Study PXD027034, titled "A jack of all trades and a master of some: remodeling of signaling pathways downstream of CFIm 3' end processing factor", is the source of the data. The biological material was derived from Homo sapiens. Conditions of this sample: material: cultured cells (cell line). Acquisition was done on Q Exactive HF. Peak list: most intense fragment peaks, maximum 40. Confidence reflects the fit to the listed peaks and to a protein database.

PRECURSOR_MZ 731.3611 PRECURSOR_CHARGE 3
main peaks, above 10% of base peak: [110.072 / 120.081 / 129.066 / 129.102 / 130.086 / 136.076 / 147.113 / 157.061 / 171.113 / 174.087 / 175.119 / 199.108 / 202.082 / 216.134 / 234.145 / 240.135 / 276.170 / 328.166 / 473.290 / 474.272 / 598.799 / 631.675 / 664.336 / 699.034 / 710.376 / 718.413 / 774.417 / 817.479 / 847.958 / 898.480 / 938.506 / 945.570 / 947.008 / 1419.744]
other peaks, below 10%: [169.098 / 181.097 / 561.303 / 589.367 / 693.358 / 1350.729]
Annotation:
ion	m/z
y1	147.113
y2	234.145
y5	589.367
y6	718.413
y7	817.479
y8	945.570
y8++	473.290
y11	1350.729
y16+++	664.336
b2	202.082
y1-H2O	129.102
y1-NH3	130.086
y2-H2O	216.134
y12-H3PO4	1419.744
y12-H3PO4++	710.376
y14-H3PO4++	847.958
y15-H3PO4++	898.480
y16-H3PO4++	947.008
a2	174.087
internal PT-CO	171.113
internal PT-H2O	181.097
internal PT	199.108
internal FK	276.170
internal PTFK	474.272
imm F	120.081
Putative IDs:
  NSPTFKS[Phospho]FEEKVENLKSK	0.99
Calculated monoisotopic mass: 2191.0562 Da
Explained intensity: 72%
From protein: Tumor protein D52 (TPD52, P55327)
Position in protein: 170-187
Neutral mass: 2191.061 Da
Stretches of unproven order: N1-S2, P3-S7, F8-E10, N14-K16